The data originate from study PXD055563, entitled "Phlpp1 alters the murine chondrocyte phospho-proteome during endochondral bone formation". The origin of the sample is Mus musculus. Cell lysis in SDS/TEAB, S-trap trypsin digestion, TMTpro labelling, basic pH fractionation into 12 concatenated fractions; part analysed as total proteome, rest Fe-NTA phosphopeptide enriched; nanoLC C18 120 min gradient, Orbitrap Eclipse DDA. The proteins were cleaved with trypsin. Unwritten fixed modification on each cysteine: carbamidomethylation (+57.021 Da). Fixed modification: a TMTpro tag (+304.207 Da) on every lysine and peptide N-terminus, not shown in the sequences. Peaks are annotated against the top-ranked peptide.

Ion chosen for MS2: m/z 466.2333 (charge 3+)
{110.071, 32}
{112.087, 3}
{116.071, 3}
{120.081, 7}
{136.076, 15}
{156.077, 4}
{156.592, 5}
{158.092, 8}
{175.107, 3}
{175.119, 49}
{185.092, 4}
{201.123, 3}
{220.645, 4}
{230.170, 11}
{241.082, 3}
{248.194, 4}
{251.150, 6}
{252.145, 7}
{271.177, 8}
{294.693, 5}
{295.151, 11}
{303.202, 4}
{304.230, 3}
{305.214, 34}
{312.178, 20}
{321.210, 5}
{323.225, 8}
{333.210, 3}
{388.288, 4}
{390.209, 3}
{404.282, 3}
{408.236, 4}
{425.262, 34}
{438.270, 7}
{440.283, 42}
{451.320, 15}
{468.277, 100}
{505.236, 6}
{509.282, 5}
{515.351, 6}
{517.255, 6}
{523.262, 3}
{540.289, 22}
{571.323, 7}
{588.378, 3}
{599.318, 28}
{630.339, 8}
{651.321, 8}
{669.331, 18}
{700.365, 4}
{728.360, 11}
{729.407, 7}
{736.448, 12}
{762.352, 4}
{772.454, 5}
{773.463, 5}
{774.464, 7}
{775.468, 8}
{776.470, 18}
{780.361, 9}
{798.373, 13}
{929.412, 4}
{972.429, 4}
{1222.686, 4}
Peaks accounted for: y1 +R = 175.119, y2 +H = 312.178, y2++ = 156.592, y3 +L = 425.262, y4 +D = 540.289, y5 +E = 669.331, y6 +E = 798.373, y7 +M = 929.412, b1 +Y = 468.277, b2 +M = 599.318, b3 +E = 728.360, b5 +ED = 972.429, y1-NH3 = 158.092, y2-NH3 = 295.151, y3-NH3 = 408.236, y4-NH3 = 523.262, y5-H2O = 651.321, y6-H2O = 780.361, a1 = 440.283, a2 = 571.323, a3 = 700.365, int. LH = 251.150, imm H = 110.071, imm R-NH3 = 112.087, imm Y = 136.076, cleaved tag = 305.214
Peptide call: YMEEDLHR (99%)
Elemental formula: C54[13C]7H94N14[15N]2O19S; Calculated mass: 1395.6777 Da; Error: +0.2 ppm; Explained intensity: 69%; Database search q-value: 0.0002; From protein: Golgin subfamily A member 5 (Golga5, Q9QYE6); Location: 542-549; Taxon: Mus musculus; Stretches of unproven order: none